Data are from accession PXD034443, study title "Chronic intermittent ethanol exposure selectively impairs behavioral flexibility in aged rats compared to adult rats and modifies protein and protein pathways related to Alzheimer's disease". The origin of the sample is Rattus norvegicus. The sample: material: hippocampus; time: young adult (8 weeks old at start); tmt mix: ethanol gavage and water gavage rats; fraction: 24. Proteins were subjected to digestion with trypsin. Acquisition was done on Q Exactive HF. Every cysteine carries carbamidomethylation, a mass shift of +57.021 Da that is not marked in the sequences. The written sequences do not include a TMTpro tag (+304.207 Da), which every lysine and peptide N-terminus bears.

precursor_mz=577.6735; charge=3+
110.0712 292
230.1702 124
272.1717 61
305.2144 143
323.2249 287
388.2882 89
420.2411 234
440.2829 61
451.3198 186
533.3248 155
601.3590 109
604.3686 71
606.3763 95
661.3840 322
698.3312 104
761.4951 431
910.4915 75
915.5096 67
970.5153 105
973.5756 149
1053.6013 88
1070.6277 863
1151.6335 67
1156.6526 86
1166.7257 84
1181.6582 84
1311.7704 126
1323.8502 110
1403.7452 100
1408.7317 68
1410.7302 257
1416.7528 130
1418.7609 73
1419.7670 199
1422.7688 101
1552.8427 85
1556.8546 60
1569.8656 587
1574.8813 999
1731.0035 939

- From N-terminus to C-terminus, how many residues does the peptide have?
  Residue count: 10.

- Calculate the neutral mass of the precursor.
  That works out to 1729.999 Da: (m/z − 1.00728) × 3.

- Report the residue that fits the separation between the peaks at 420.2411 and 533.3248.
  Gap: 113.0837 | Match: leucine or isoleucine (L/I) | Residue mass: 113.0841

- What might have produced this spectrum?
  DIQPPDGKPR
Estimated probability: 0.99

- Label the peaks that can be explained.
  * 1731.0035 = p
* 1070.6277 = y7
* 761.4951 = y4
* 661.3840 = b3
* 420.2411 = b1
* 533.3248 = b2
* 973.5756 = y6
* 305.2144 = intact tag
* 1311.7704 = y9
* 970.5153 = b6
* 1053.6013 = y7-NH3
* 1181.6582 = y8-NH3
* 272.1717 = y2